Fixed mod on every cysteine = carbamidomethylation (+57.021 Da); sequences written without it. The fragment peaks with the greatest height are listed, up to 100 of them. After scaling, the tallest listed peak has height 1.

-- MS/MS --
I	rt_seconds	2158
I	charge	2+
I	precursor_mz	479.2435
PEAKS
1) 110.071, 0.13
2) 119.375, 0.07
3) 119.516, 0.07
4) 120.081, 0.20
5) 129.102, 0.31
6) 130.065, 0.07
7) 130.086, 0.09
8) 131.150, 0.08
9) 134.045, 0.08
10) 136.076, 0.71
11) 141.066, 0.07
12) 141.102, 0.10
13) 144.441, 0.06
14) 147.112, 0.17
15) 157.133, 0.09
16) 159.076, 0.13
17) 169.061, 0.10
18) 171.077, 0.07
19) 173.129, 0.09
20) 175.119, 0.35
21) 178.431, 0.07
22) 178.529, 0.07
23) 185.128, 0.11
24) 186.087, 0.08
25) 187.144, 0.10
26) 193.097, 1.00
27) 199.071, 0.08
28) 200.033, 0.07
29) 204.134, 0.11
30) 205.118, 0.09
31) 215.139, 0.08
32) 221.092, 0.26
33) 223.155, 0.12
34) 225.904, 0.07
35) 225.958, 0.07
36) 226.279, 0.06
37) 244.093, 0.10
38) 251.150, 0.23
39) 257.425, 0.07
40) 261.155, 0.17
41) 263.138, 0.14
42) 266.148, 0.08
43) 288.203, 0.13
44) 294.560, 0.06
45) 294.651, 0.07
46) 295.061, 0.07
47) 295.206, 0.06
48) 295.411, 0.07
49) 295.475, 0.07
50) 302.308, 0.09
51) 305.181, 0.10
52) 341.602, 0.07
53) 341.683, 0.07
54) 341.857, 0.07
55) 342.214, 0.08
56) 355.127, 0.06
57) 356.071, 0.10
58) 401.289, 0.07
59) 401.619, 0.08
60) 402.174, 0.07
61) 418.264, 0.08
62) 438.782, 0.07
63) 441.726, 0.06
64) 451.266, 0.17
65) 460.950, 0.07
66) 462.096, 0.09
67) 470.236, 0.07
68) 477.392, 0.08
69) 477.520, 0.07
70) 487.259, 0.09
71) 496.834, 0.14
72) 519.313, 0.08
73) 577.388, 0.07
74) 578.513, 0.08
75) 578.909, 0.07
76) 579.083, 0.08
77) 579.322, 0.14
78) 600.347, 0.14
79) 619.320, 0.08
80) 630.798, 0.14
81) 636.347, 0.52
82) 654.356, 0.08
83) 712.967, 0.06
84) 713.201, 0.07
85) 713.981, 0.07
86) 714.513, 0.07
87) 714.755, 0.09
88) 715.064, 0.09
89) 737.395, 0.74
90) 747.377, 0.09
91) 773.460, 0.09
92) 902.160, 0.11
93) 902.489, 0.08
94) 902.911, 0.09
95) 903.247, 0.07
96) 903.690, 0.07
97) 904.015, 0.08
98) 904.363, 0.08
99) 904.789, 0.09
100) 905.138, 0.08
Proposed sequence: GYTGQYLR
Conf.: 99%
Elemental formula: C43H64N12O13; Monoisotopic mass: 956.4716 Da; Precursor error: +0.9 ppm; Source protein: Snf2-family atp dependent chromatin remodeling factor snf21 (A0A0F7SHL0); Location: 1108-1115; Residues whose order the peaks leave open: G1-Y2
Marked peaks:
ion	m/z
y1	175.119
y2	288.203
y3	451.266
y4	579.322
y5	636.347
y6	737.395
b2	221.092
y5-NH3	619.320
y7-H2O 2+	441.726
a2	193.097
precursor-H2O 2+	470.236
Y immonium	136.076

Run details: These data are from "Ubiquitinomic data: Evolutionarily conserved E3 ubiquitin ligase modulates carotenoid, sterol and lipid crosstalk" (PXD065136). The sample originates from Phaffia rhodozyma. Conditions of this sample: strain: CBS 6938; material: cells; time: 12 h culture; extract: K-ε-GG ubiquitin remnant peptide enrichment. Cleaved with trypsin. These are HCD spectra acquired on Q Exactive HF-X.